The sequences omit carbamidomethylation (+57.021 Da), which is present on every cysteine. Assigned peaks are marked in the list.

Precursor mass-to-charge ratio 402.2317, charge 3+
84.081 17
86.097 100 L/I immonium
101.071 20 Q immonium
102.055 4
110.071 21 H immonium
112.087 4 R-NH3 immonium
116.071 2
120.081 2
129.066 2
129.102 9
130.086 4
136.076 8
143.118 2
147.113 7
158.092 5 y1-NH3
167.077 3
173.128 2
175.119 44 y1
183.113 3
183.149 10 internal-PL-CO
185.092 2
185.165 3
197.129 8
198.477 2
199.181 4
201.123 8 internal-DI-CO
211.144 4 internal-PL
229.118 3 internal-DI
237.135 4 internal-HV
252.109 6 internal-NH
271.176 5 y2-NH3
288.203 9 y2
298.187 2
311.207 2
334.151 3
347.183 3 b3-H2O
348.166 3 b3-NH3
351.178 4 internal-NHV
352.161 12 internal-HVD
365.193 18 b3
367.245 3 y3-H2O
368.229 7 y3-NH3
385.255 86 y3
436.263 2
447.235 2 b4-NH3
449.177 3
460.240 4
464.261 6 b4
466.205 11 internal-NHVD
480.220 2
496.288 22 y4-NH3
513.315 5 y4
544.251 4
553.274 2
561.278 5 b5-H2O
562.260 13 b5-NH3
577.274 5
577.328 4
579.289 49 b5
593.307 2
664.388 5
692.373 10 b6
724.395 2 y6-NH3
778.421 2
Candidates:
1. LNHVDIQPLR (confidence 0.99)
Formula: C53H89N17O15
Intensity explained: 80%
Backbone bonds with an ion: 7 of 9
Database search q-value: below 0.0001
Precursor neutral mass: 1203.673 Da
Order not fixed by the main ion series: L1-H3

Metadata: This one is from Schistosoma mansoni. Experimental condition: material: esophageal fragment; time: adult, 45 days after mouse infection. Digestion protease: trypsin.